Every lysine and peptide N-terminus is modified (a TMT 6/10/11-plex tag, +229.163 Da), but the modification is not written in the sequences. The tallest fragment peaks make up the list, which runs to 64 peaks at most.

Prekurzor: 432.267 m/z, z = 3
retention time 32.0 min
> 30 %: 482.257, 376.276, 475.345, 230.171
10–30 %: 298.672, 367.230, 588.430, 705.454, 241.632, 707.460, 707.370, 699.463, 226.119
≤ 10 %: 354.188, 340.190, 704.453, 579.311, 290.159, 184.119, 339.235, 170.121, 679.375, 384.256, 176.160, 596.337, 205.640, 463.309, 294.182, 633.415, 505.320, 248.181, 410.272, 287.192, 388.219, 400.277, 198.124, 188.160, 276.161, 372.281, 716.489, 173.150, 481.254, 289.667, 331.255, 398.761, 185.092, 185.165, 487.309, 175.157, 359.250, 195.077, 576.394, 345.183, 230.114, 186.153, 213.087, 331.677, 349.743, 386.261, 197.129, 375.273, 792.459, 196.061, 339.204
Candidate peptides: {"HDPQLVK": "99%"}
Modified residues: only the fixed ones | Molecular formula: C53[13C]8H101N13[15N]2O15 | Intensity explained: 72% | Backbone bonds with an ion: 6 of 6 | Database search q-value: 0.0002 | From protein: Protein mini spindles (msps, Q9VEZ3) | Taxon: Drosophila melanogaster | Precursor neutral mass: 1293.779 Da | Order taken from the database: none
Peaks accounted for: b1++ at 184.12, internal DP-CO at 185.09, internal PQ-CO at 198.12, internal DP at 213.09, internal PQ at 226.12, intact tag at 230.17, b2++ at 241.63, b3++ at 290.16, internal PQL at 339.20, a1 at 339.24, b4-H2O++ at 345.18, b4++ at 354.19, y1-NH3 at 359.25, b1 at 367.23, y1 at 376.28, y5-NH3++ at 398.76, y2 at 475.35, b2 at 482.26, b3 at 579.31, y3 at 588.43, a4 at 679.38, y4-NH3 at 699.46, b4 at 707.37, y4 at 716.49

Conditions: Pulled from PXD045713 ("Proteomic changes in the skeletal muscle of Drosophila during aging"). The specimen is from Drosophila melanogaster. Protein cleavage by trypsin. Peptides were fragmented with HCD and the spectra were recorded on Orbitrap Fusion.